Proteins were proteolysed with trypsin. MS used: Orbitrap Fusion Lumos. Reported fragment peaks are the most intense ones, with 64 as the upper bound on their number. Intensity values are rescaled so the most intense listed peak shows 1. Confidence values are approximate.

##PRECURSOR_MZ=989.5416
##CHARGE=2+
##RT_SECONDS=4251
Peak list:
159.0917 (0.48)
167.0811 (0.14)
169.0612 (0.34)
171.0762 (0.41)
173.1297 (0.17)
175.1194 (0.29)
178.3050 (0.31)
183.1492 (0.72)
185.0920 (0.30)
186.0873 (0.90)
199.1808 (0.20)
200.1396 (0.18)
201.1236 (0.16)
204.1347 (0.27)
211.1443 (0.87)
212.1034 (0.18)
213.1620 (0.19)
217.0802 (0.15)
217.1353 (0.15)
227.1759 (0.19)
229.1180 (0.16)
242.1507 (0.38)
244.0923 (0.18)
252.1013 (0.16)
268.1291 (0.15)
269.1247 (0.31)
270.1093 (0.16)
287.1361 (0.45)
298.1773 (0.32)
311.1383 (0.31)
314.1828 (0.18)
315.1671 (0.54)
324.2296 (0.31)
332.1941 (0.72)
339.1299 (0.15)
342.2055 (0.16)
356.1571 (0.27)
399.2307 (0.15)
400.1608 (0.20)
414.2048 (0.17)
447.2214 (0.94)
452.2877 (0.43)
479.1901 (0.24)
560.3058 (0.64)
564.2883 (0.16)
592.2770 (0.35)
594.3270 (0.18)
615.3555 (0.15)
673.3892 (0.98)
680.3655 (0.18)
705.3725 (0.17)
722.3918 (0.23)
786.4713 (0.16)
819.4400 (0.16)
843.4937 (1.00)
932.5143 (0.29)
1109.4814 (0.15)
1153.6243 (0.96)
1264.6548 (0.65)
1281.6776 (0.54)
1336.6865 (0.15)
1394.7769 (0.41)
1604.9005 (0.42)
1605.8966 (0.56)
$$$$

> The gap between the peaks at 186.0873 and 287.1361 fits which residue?
The spacing of 101.0488 matches threonine (T), whose residue mass is 101.0477.

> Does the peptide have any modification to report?
Modifications to report: none.

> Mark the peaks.
167.0811 (internal-SP-H2O) | 169.0612 (b2-NH3) | 183.1492 (internal-PL-CO) | 185.0920 (internal-SP) | 186.0873 (b2) | 199.1808 (internal-LL-CO) | 201.1236 (internal-LD-CO) | 204.1347 (y2) | 211.1443 (internal-PL) | 227.1759 (internal-LL) | 229.1180 (internal-LD) | 242.1507 (internal-LQ) | 244.0923 (internal-DQ) | 269.1247 (b3-H2O) | 270.1093 (b3-NH3) | 287.1361 (b3) | 298.1773 (internal-SPL) | 311.1383 (internal-YF) | 314.1828 (y3-H2O) | 315.1671 (y3-NH3) | 324.2296 (internal-PLL) | 332.1941 (y3) | 342.2055 (internal-LLD) | 356.1571 (b4-H2O) | 447.2214 (y4) | 452.2877 (internal-PLLQ) | 560.3058 (y5) | 615.3555 (internal-PLLQY) | 673.3892 (y6) | 680.3655 (b7-NH3) | 786.4713 (y7) | 843.4937 (y8) | 1153.6243 (y10) | 1264.6548 (y11-NH3) | 1281.6776 (y11) | 1394.7769 (y12) | 1604.9005 (y14) | 1605.8966 (y14 isotope)

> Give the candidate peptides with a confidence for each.
GQTSPLLQYFGILLDQGK 0.99

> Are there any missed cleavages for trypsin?
None present.

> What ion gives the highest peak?
It is y8 at m/z 843.4937: the last 8 residues (GILLDQGK), charge 1+.